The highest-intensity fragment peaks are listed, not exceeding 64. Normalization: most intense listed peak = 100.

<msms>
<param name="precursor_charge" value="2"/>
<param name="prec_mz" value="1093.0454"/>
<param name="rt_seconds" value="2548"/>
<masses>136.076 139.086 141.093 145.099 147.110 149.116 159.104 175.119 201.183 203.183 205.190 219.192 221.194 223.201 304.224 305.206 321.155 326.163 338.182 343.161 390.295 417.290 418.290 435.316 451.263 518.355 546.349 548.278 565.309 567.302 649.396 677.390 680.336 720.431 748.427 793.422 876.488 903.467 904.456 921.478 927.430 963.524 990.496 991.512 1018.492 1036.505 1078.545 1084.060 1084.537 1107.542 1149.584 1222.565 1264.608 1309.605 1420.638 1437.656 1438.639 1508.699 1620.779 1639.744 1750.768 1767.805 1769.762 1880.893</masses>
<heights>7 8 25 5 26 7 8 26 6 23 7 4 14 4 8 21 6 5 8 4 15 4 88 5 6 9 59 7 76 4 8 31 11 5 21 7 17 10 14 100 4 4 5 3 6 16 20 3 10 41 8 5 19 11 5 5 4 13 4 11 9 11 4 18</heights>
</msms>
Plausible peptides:
* (itraq8)-LQMAQSDAN(deam)QIN(deam)NLYR [firm]
Elemental formula: C85[13C]7H149N26[15N]O32S
Calculated monoisotopic mass: 2184.0788 Da
Precursor error: -1.2 ppm
Matched intensity: 74%
Observed mass: 2184.076 Da
Interpreted peaks:
921.478  y7
418.290  b1
565.309  y4
546.349  b2
1107.542  y9
677.390  b3
175.119  y1
748.427  b4
1078.545  b7
1264.608  b9
876.488  b5
1036.505  y8
390.295  a1
904.456  y7-17
1508.699  y13
1309.605  y11
1767.805  y15
1639.744  y14
680.336  y5
1084.537  precursor-17^2
1750.768  y15-17
518.355  a2
1149.584  b8
338.182  y2
649.396  a3
793.422  y6
136.076  immonium Y
548.278  y4-17
451.263  y3
321.155  y2-17
1420.638  y12-17
1222.565  y10
1437.656  y12
963.524  b6
343.161  int(IN(deam)N)
1620.779  b12

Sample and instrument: The biological source of the sample is Penaeus vannamei. Recorded for this sample: material: hepatopancreas; treatment: white spot syndrome virus infection; time: 12 h post infection. Proteolysis was carried out with trypsin. Note that the instrument was Q Exactive HF.